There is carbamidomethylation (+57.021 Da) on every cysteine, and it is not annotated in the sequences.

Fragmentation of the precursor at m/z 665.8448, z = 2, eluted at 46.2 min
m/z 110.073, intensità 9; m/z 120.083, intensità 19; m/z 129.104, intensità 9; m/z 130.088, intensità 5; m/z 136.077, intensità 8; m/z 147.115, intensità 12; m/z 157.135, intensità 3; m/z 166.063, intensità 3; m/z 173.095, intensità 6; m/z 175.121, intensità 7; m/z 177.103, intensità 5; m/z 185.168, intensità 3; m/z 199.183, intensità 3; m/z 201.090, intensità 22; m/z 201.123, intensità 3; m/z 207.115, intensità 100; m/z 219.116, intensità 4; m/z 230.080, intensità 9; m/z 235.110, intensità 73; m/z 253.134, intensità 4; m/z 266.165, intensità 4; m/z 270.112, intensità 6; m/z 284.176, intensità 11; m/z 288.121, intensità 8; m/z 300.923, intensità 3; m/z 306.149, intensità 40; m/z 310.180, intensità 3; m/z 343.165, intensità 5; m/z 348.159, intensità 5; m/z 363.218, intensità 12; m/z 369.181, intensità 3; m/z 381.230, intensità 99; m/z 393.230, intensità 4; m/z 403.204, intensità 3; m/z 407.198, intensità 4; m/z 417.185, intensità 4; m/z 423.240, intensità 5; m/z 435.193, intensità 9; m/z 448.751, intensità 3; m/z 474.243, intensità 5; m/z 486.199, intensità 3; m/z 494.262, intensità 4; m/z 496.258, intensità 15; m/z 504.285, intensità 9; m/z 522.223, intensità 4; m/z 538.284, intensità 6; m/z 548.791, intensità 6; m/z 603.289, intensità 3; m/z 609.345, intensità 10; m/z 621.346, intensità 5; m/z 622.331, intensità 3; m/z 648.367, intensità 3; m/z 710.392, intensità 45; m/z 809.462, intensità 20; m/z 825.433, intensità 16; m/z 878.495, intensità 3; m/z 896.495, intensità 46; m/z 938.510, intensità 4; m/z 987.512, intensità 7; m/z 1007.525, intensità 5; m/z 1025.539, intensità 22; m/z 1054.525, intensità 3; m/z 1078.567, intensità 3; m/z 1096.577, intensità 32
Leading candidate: SFAESVTIDPHK
Probability: 0.99
Modifications: none | Elemental formula: C59H91N15O20 | Precursor mass error: +13.9 ppm | Backbone bonds with an ion: 11 of 11 | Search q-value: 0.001 | Measured neutral mass: 1329.675 Da | Cleavage: one end was not made by the enzyme
Annotated peaks: 110.073 = imm(H) | 120.083 = imm(F) | 129.104 = y1-H2O | 130.088 = y1-NH3 | 147.115 = y1 | 173.095 = int AE-CO | 201.090 = int AE | 207.115 = a2 | 219.116 = int FA | 235.110 = b2 | 266.165 = y2-H2O | 270.112 = int AES-H2O | 284.176 = y2 | 288.121 = int AES | 306.149 = b3 | 348.159 = int FAE | 363.218 = y3-H2O | 381.230 = y3 | 407.198 = a4 | 417.185 = b4-H2O | 435.193 = b4 | 448.751 = y8++ | 496.258 = y4 | 522.223 = b5 | 548.791 = y10++ | 603.289 = b6-H2O | 609.345 = y5 | 622.331 = y11++ | 710.392 = y6 | 809.462 = y7 | 896.495 = y8 | 1007.525 = y9-H2O | 1025.539 = y9 | 1078.567 = y10-H2O | 1096.577 = y10

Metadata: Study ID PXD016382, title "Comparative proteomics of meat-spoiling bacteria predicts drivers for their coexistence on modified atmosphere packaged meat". Recorded for this sample: material: bacterial cells; medium: meat simulation medium; time: exponential growth phase. Digest: trypsin. For these measurements the instrument was Q Exactive HF-X and fragmentation was done by HCD.